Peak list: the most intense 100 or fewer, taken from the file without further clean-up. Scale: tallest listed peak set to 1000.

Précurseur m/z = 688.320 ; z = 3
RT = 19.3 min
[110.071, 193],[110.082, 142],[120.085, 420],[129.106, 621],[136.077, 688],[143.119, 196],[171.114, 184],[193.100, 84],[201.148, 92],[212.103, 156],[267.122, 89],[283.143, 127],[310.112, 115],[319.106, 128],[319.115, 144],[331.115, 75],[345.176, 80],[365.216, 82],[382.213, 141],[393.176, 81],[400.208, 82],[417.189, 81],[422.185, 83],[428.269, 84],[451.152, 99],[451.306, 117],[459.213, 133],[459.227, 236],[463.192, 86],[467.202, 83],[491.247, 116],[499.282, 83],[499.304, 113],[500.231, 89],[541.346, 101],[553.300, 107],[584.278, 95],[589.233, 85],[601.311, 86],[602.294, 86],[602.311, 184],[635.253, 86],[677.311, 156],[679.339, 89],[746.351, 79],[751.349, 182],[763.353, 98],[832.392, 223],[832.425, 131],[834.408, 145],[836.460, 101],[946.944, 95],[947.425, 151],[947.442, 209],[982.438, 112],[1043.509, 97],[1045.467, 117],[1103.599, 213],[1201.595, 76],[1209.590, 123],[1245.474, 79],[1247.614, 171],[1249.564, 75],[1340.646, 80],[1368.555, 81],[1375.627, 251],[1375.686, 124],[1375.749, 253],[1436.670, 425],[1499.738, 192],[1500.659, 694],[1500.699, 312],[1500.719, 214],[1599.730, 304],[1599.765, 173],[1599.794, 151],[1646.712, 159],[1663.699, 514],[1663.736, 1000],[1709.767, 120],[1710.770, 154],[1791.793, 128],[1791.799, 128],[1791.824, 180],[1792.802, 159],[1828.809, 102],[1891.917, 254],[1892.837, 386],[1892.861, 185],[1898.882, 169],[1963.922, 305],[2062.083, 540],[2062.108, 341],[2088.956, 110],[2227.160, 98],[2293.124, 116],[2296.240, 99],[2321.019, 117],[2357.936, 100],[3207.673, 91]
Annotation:
428.269	y4
499.304	y5 +A
602.311	y6 +C
677.311	y12^2+
1500.659	y13 +F
1663.736	y14 +Y
832.392	y14^2+
1791.793	y15 +Q
1892.837	y16 +T
946.944	y16^2+
1963.922	y17 +A
982.438	y17^2+
171.114	b2 +VA
584.278	b10^2+
947.442	y9-64
1646.712	y14-17
382.213	b4-18
143.119	a2
393.176	internal-TQY
136.077	imm(Y)
1792.802	y15 M+1
Peptide: VATQYFADRDM[Oxidation]FCAGRVP
Confidence in the match: very high
Mods: oxidation on M11 | Molecular formula: C90H135N25O27S2 | Backbone bonds with an ion: 10 of 17 | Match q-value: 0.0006 | From protein: T-complex protein 1 subunit eta (CCT7, Q99832) | Position in protein: 298-315 | Precursor neutral mass: 2061.938 Da | Residues whose order the peaks leave open: A7-D10, M11-F12, G15-P18

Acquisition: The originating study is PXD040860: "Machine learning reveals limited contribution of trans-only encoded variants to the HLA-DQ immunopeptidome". Sampled organism(s): Homo sapiens. Experimental condition: run type: fraction series; strain: IHW09090; material: HLA-homozygous B lymphoblastoid cells; medium: RPMI with 15% fetal bovine serum and sodium pyruvate; extract: HLA-DQ-bound peptides (SPVL3 antibody affinity eluate); fraction: RP-HPLC fraction 23. Digestion protocol: none (no protease). Instrument | TripleTOF 5600.